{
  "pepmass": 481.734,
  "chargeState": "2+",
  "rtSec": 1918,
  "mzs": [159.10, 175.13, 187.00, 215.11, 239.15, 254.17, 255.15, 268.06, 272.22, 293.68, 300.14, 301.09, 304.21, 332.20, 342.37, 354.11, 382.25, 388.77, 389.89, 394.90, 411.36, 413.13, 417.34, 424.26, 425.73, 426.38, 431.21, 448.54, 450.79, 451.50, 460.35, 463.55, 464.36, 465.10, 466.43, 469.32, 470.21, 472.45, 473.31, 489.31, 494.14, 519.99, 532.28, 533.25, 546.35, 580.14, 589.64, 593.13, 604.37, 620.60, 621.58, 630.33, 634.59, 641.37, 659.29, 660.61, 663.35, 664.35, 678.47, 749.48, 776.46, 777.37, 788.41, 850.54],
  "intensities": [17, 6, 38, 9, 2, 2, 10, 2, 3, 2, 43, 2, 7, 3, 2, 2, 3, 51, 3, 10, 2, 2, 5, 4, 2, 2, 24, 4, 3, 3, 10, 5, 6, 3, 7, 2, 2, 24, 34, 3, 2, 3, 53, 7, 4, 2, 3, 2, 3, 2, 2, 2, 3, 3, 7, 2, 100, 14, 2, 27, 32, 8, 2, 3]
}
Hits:
  DALMDLER: high
Explained intensity: 70%
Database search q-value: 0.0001
Organism: Trypanosoma brucei
Labelled peaks: 159.10 [a2]; 175.13 [y1]; 187.00 [b2]; 272.22 [a3]; 300.14 [b3]; 304.21 [y2]; 332.20 [y5²⁺]; 388.77 [y6²⁺]; 413.13 [b4-H2O]; 417.34 [y3]; 424.26 [y7²⁺]; 431.21 [b4]; 472.45 [prec-H2O²⁺]; 532.28 [y4]; 533.25 [y4 isotope]; 546.35 [b5]; 641.37 [b6-H2O]; 659.29 [b6]; 663.35 [y5]; 664.35 [y5 isotope]; 776.46 [y6]; 777.37 [y6 isotope]; 788.41 [b7]

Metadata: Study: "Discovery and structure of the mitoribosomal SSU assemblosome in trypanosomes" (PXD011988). Organism of origin: Trypanosoma brucei brucei TREU927. Experimental condition: strain: TREU927; material: affinity-purified mitoribosomal small subunit assembly intermediate. The enzyme used for digestion was trypsin. The data come from LTQ Orbitrap Elite. Fragments were measured at unit resolution, so match them within 0.5 m/z.